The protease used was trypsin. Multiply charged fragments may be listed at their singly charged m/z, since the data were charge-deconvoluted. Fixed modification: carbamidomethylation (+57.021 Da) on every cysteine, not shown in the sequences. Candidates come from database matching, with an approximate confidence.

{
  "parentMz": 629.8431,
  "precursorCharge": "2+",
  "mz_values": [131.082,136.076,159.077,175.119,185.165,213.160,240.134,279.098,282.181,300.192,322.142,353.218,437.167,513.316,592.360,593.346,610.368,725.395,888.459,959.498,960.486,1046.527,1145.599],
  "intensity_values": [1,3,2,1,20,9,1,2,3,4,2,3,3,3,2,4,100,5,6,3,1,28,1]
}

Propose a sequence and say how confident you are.
#1 IVSAYDPPGLAR 0.99

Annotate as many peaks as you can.
175.119	y1
513.316	y5
610.368	y6
725.395	y7
888.459	y8
959.498	y9
1046.527	y10
1145.599	y11
213.160	b2
300.192	b3
593.346	y6-NH3
282.181	b3-H2O
353.218	b4-H2O
185.165	a2
131.082	internal-SA-CO
159.077	internal-SA
279.098	internal-YD
322.142	internal-SAY
437.167	internal-SAYD
136.076	imm Y

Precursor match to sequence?
Calc. m/z 629.8431, error -0.1 ppm.

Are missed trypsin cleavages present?
No.